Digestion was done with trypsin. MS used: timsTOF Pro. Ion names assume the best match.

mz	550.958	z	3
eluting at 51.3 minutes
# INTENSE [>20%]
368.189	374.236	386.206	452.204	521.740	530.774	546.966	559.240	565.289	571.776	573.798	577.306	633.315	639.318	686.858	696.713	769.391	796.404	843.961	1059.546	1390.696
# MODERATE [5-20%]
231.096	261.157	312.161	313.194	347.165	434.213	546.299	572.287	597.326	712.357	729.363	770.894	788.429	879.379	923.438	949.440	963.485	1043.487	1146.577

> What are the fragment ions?
261.157 -> b2, 565.289 -> y9-NH3^2, 573.798 -> y9^2, 639.318 -> y10^2, 686.858 -> y11-H2O^2, 712.357 -> y5, 769.391 -> y12^2, 1059.546 -> y8, 1146.577 -> y9, 1390.696 -> y11

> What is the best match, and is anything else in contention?
IFLMSPLHHHYQK [near certain]

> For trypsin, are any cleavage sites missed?
No.